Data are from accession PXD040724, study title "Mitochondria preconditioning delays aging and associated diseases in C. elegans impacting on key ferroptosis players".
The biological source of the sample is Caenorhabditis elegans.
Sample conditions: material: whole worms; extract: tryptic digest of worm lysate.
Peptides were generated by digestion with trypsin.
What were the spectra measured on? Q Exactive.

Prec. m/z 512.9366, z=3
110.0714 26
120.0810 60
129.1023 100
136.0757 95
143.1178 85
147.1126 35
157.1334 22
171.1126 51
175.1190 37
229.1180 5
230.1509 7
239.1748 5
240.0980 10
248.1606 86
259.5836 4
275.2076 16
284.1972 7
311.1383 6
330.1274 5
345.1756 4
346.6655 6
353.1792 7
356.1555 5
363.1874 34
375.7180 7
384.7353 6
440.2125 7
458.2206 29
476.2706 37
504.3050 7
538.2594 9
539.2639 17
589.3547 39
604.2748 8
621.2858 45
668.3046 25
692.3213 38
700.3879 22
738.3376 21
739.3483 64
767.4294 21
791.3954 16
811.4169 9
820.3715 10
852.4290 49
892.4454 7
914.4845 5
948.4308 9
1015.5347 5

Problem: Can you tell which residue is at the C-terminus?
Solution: Lysine [K].

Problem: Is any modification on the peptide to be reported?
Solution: No, none.

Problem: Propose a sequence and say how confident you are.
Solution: KAEEYAQQLIDTK
How sure: firm, 99%

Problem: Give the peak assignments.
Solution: y1 (147.11); y2 (248.16); y3 (363.19); y4 (476.27); y5 (589.35); b4 (458.22); b5 (621.29); b6 (692.32); b6^2+ (346.67); b7 (820.37); b8 (948.43); y1-H2O (129.10); y2-H2O (230.15); y3-H2O (345.18); y6-NH3 (700.39); b4-H2O (440.21); int ID (229.12); int AEE (330.13); Y immonium (136.08)

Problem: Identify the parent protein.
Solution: Alanine--tRNA ligase, cytoplasmic (aars-2, O01541), residues 652 to 664.